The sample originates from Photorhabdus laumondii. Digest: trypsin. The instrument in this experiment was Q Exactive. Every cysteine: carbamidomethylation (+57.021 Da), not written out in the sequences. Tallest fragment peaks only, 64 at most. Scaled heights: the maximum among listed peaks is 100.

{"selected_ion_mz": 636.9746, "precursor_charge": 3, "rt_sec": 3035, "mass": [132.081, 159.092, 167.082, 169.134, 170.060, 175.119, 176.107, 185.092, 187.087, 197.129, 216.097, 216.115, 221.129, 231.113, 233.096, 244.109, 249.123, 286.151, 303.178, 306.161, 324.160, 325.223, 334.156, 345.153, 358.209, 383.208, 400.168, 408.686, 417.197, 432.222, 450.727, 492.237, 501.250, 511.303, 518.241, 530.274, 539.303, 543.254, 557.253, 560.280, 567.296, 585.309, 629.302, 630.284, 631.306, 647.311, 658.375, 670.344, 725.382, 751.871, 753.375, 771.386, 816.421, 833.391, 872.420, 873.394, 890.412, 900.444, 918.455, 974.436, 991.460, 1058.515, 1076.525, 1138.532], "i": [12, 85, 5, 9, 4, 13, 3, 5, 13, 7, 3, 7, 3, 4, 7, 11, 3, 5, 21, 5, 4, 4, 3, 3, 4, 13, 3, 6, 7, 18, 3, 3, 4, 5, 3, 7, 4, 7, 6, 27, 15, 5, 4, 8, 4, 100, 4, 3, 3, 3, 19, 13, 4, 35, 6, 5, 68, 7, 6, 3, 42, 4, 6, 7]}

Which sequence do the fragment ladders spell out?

Since the precursor at m/z 636.9746 has charge 3+, its neutral mass is 1907.902 Da.

In the y series, reading runs from the C-terminus and begins at water plus a proton (19.018):
y1 175.119: +156.101 = R
y2 303.178: +128.059 = Q
y3 432.222: +129.044 = E
y4 560.280: +128.058 = Q
y5 647.311: +87.031 = S
y6 833.391: +186.080 = W
y7 890.412: +57.021 = G
y8 991.460: +101.048 = T
y9 1138.532: +147.072 = F
From the final y ion to the full peptide (MH+): 770.38 = residues not identified by this step

Reading from the N-terminal end, the b series starts at a proton (1.007):
b 585.309: +584.302 = residues not identified by this step
b 771.386: +186.077 = W
b 918.455: +147.069 = F
b 1076.525: +158.070 = tentatively A + S, or G + T, order unknown

What the steps support is {584.302}WFTGWSQEQR; they leave the rest open.

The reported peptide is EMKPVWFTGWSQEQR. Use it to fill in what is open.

The gap of 584.302 is EMKPV, calculated 584.299.
The whole peptide comes to 1907.899 Da, against 1907.902 measured.

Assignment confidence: 0.99
Peak annotations: 175.119: y_1; 303.178: y_2; 432.222: y_3; 560.280: y_4; 647.311: y_5; 324.160: y_5^2; 833.391: y_6; 417.197: y_6^2; 890.412: y_7; 991.460: y_8; 1138.532: y_9; 585.309: b_5; 771.386: b_6; 918.455: b_7; 1076.525: b_9; 286.151: y_2-NH3; 543.254: y_4-NH3; 629.302: y_5-H2O; 630.284: y_5-NH3; 408.686: y_6-NH3^2; 873.394: y_7-NH3; 974.436: y_8-NH3; 567.296: b_5-H2O; 753.375: b_6-H2O; 900.444: b_7-H2O; 450.727: b_7-H2O^2; 501.250: b_8-H2O^2; 1058.515: b_9-H2O; 233.096: a_2; 169.134: internal-PV-CO; 197.129: internal-PV; 216.097: internal-SQ; 216.115: internal-GW-CO; 221.129: internal-FT-CO; 231.113: internal-FT-H2O; 244.109: internal-GW; 249.123: internal-FT; 306.161: internal-WF-CO; 325.223: internal-KPV; 334.156: internal-WF; 345.153: internal-TGW; 383.208: internal-PVW; 511.303: internal-KPVW; 530.274: internal-PVWF; 159.092: imm(W)